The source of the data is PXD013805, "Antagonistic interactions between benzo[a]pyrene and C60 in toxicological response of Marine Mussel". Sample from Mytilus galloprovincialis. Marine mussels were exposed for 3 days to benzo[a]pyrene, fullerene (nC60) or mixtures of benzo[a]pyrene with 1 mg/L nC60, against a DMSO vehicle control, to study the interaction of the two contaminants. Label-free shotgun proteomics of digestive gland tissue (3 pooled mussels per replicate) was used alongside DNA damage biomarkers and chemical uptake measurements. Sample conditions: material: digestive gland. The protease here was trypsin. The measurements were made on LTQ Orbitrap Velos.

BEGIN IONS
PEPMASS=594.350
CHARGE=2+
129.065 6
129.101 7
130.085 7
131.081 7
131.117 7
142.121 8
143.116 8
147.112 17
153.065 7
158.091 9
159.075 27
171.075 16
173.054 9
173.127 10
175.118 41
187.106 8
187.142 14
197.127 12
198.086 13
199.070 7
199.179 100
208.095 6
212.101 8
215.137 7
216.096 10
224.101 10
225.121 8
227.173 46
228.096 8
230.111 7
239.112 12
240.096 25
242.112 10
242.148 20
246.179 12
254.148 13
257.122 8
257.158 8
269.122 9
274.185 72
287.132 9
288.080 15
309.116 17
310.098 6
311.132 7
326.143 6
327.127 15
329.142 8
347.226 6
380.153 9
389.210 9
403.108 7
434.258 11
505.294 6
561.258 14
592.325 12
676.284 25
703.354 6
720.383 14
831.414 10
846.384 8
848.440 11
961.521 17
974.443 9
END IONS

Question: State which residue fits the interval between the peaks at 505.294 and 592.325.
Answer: The observed gap, 87.031, agrees with the residue mass of serine (S), 87.032.

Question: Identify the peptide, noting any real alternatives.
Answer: ILLQQSASTVK
Certainty: 99%

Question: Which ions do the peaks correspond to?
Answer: 199.179 -> a2; 227.173 -> b2; 147.112 -> y1; 961.521 -> y9; 720.383 -> y7; 246.179 -> y2; 592.325 -> y6; 434.258 -> y4; 848.440 -> y8; 831.414 -> y8-17; 269.122 -> internal QSA-18; 287.132 -> internal QSA; 130.085 -> y1-17; 129.101 -> y1-18; 703.354 -> y7-17; 347.226 -> y3; 505.294 -> y5